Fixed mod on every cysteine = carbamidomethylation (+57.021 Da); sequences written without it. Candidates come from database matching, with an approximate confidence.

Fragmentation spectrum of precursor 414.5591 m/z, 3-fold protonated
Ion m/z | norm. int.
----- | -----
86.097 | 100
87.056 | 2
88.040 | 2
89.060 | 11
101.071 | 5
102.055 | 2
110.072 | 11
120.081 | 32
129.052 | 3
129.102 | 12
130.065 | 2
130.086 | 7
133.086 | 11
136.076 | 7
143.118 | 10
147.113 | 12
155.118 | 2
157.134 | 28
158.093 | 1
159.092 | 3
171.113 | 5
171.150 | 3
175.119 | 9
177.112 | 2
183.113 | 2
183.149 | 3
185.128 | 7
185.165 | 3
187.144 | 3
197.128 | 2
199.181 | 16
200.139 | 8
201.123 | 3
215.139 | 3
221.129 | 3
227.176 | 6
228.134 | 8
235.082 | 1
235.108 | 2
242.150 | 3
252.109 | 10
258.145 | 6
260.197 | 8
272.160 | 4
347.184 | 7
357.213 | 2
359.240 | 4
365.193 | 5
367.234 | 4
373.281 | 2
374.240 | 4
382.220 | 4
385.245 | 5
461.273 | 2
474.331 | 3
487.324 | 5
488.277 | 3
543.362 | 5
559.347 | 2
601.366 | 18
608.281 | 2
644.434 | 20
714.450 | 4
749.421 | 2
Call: HNLQDFINIK
Estimated confidence: high, 99%
Modifications: none; Theoretical neutral mass: 1240.6564 Da; Precursor error: -0.8 ppm; Source protein: Microtubule-associated protein 1B (Map1b, P14873); Protein positions: 204-213; Organism: Mus musculus; Measured neutral mass: 1240.655 Da
Fragment annotation: 86.097: imm(L/I); 87.056: imm(N); 88.040: imm(D); 101.071: imm(Q); 110.072: imm(H); 120.081: imm(F); 129.102: y1-H2O; 130.086: y1-NH3; 147.113: y1; 200.139: internal NL-CO; 228.134: internal NL; 235.082: b2-NH3; 242.150: internal LQ; 252.109: b2; 260.197: y2; 347.184: b3-H2O; 357.213: y3-NH3; 365.193: b3; 374.240: y3; 487.324: y4; 608.281: b5; 749.421: y6

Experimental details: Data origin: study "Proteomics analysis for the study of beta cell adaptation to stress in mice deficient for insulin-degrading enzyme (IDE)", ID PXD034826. This one is from Mus musculus. Recorded for this sample: strain: NOD; material: pancreatic islets. The enzyme used for digestion was trypsin. The experiment used timsTOF as its mass spectrometer. The software merged each recognised isotope cluster into one peak at charge 1.